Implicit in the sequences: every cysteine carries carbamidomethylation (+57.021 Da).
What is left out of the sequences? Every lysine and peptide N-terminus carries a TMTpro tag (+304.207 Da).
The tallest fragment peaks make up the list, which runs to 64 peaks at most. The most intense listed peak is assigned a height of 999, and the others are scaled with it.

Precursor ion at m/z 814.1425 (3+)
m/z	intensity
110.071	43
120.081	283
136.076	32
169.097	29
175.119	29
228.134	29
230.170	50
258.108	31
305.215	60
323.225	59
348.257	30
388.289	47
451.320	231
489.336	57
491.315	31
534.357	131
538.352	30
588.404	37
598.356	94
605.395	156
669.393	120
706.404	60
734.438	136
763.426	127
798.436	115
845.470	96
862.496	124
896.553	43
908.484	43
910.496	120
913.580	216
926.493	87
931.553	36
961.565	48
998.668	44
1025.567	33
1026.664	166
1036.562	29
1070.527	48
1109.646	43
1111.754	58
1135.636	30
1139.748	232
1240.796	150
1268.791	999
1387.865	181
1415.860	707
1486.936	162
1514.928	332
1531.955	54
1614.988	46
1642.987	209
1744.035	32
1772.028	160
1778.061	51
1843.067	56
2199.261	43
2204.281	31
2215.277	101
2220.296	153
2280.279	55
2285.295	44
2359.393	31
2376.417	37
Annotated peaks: 451.320 = y(1) +K | 598.356 = y(2) +M[Oxidation] | 669.393 = y(3) +A | 798.436 = y(4) +E | 926.493 = y(5) +Q | 1025.567 = y(6) +V | 913.580 = b(5) | 1026.664 = b(6) +I | 1139.748 = b(7) +L | 1268.791 = b(8) +E | 1415.860 = b(9) +F | 1514.928 = b(10) +V | 1642.987 = b(11) +Q | 1772.028 = b(12) +E | 1843.067 = b(13) +A | 534.357 = y(2)-CH4SO | 605.395 = y(3)-CH4SO | 734.438 = y(4)-CH4SO | 862.496 = y(5)-CH4SO | 908.484 = y(5)-H2O | 961.565 = y(6)-CH4SO | 896.553 = b(5)-NH3 | 998.668 = a(6) | 1111.754 = a(7) | 1240.796 = a(8) | 1387.865 = a(9) | 1486.936 = a(10) | 1614.988 = a(11) | 1744.035 = a(12) | 228.134 = internal VQ | 258.108 = internal QE | 120.081 = F immonium | 305.215 = whole tag
Peptide call: RLPLEILEFVQEAM[Oxidation]K
Est. probability: 99%
Mods: oxidation on M14
Formula: C99[13C]14H188N22[15N]4O30S
Monoisotopic mass: 2439.4056 Da
Precursor error: +0.0 ppm
Explained intensity: 77%
Protein: 1-phosphatidylinositol 4,5-bisphosphate phosphodiesterase beta-1 (Plcb1, P10687)
Residues: 1156-1170
Order not shown by the fragments: R1-E5

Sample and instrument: Taxon: Rattus norvegicus. Sample details: material: hippocampus; time: young adult (8 weeks old at start); tmt mix: ethanol gavage and water gavage rats; fraction: 16. The peptides come from proteins digested with trypsin. The data come from Q Exactive HF.